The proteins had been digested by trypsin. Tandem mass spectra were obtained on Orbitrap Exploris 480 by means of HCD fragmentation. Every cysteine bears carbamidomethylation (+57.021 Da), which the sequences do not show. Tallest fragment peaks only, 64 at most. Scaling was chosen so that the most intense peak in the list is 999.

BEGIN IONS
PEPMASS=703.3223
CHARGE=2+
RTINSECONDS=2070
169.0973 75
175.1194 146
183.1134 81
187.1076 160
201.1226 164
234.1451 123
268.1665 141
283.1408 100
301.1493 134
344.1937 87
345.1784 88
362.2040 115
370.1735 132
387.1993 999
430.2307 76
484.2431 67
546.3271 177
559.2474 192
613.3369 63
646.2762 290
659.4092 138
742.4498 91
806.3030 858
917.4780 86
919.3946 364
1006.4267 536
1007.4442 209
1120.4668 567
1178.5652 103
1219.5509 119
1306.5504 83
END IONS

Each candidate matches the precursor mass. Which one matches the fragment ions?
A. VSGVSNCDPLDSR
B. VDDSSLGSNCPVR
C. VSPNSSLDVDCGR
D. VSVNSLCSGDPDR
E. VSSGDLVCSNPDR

D = VSVNSLCSGDPDR. Matches among the b and y ions: 5 for A, 2 for B, 4 for C, 10 for D and 5 for E.

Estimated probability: 0.99
Annotation:
y1: 175.1194
y3: 387.1993
y5: 559.2474
y6: 646.2762
y7: 806.3030
y8: 919.3946
y9: 1006.4267
y10: 1120.4668
y11: 1219.5509
b2: 187.1076
y3-17: 370.1735
b2-18: 169.0973
b3-18: 268.1665
int SL-18: 183.1134
int SL: 201.1226
int SVN-18: 283.1408
int SVN: 301.1493
Likely also present: EVDEQM(+15.99)LAIQSK (2+), giving y2 234.1451, y3 362.2040, y5 546.3271, y6 659.4092, y10 1178.5652